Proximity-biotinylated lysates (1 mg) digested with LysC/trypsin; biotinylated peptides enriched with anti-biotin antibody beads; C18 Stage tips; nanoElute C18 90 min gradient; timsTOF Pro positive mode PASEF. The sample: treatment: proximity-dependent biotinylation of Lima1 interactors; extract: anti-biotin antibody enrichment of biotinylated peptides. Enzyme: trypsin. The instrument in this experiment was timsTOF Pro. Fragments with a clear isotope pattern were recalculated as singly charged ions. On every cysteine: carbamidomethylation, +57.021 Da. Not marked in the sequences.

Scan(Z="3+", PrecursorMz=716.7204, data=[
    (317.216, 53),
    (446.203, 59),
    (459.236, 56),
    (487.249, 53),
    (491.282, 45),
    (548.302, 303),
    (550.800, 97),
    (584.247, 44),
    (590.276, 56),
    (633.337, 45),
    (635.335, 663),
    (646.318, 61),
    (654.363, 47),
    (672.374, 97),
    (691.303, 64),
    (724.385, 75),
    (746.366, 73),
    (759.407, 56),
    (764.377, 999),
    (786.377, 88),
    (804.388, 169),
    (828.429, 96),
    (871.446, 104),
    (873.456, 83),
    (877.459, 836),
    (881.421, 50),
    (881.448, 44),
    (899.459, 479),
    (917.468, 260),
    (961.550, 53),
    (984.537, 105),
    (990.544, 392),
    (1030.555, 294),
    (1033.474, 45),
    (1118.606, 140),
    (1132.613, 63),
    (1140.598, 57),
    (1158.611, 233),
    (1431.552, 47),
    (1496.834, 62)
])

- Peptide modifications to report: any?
  No, none.

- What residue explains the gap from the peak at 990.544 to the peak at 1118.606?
  Gap: 128.062 | Match: glutamine (Q) | Residue mass: 128.059

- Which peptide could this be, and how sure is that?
  ILASWTSSAIQILESGSSGLK
Confidence in the match: 0.99

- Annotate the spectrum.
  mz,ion
317.216,y3
491.282,y5
548.302,y6
635.335,y7
764.377,y8
877.459,y9
990.544,y10
1118.606,y11
672.374,b6
759.407,b7
917.468,b9
1030.555,b10
1158.611,b11
746.366,y8-H2O
550.800,y11-H2O 2+
873.456,y17-H2O 2+
654.363,b6-H2O
828.429,b8-H2O
899.459,b9-H2O
1140.598,b11-H2O
446.203,internal-ASWT

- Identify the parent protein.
  tRNA (32-2'-O)-methyltransferase regulator THADA (Thada, A8C756), residues 359 to 379.

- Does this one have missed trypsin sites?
  Count: 0.